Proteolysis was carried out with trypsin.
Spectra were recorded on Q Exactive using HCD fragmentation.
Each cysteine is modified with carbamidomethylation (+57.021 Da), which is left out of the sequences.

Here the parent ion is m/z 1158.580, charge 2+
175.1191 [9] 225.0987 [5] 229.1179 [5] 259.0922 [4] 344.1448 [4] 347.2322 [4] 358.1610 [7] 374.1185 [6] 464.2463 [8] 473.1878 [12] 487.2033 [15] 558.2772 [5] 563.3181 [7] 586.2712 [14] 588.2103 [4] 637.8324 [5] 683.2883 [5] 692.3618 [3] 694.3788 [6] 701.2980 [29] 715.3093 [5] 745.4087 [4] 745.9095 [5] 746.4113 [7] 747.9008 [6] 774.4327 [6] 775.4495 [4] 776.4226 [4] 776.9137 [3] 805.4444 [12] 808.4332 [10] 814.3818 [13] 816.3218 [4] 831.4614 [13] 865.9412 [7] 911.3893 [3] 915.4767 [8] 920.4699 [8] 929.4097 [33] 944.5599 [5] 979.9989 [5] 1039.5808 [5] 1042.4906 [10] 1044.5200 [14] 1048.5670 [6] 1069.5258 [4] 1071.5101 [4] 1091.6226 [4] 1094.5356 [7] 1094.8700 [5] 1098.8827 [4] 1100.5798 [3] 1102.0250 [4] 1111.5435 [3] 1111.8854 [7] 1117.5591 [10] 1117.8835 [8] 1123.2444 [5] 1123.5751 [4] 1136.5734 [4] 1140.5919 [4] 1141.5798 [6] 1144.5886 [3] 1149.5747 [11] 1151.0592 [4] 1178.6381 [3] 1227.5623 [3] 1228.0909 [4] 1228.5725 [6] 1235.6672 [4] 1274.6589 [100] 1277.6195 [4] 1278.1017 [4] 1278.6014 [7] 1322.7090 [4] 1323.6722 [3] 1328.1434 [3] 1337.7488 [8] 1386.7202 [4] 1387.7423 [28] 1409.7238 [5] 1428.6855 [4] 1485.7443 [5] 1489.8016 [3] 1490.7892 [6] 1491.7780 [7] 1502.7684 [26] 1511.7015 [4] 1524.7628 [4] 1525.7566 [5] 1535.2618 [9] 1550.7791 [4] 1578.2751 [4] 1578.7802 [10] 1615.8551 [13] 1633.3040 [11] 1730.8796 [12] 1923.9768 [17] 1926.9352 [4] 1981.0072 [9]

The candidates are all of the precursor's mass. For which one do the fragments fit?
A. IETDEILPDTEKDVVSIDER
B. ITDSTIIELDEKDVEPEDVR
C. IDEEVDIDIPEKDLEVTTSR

C, i.e. IDEEVDIDIPEKDLEVTTSR.

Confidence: 99%
Matched peaks:
175.12 → y1
464.25 → y4
563.32 → y5
692.36 → y6
805.44 → y7
920.47 → y8
1048.57 → y9
1274.66 → y11
637.83 → y11^2
1387.74 → y12
694.38 → y12^2
1502.77 → y13
1615.86 → y14
808.43 → y14^2
1730.88 → y15
865.94 → y15^2
915.48 → y16^2
980.00 → y17^2
1044.52 → y18^2
1102.03 → y19^2
229.12 → b2
358.16 → b3
487.20 → b4
586.27 → b5
701.30 → b6
814.38 → b7
929.41 → b8
1042.49 → b9
1511.70 → b13
1071.51 → b19^2
1485.74 → y13-NH3
683.29 → b6-H2O
558.28 → a5
1149.57 → prec-H2O^2
259.09 → internal EE
344.14 → internal EVD
374.12 → internal DEE
473.19 → internal DEEV